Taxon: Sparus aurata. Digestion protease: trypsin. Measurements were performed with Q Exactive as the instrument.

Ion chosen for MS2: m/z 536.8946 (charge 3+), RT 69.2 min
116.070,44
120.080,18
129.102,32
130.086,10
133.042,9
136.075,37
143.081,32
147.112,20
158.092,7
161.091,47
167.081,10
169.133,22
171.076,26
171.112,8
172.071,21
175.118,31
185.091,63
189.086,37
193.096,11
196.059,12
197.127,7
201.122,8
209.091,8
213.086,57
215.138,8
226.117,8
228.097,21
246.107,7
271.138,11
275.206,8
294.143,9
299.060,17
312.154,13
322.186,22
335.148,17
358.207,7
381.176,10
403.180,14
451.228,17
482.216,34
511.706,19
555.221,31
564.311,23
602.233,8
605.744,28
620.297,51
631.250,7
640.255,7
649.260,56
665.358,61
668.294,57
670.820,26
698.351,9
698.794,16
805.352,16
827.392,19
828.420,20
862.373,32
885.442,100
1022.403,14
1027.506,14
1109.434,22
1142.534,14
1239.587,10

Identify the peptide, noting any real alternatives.
DPVSTSC[Carbamidomethyl]GHWFC[Carbamidomethyl]R
Assignment confidence: very high

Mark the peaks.
120.080 -> F immonium; 133.042 -> C(cam) immonium; 158.092 -> y1-NH3+; 175.118 -> y1+; 185.091 -> a2+; 213.086 -> b2+; 294.143 -> b3-H2O+; 312.154 -> b3+; 335.148 -> y2+; 381.176 -> b4-H2O+; 403.180 -> y5++; 482.216 -> y3+; 511.706 -> y7++; 555.221 -> y8++; 605.744 -> y9++; 640.255 -> y10-H2O++; 649.260 -> y10++; 668.294 -> y4+; 698.794 -> y11++; 805.352 -> y5+; 862.373 -> y6+; 1022.403 -> y7+; 1109.434 -> y8+
Likely also present: STGYTLEFR, 2+, precursor 537.27. Ions: 189.086 -> b2+; 246.107 -> b3+; 322.186 -> y2+; 451.228 -> y3+; 564.311 -> y4+; 665.358 -> y5+; 828.420 -> y6+; 885.442 -> y7+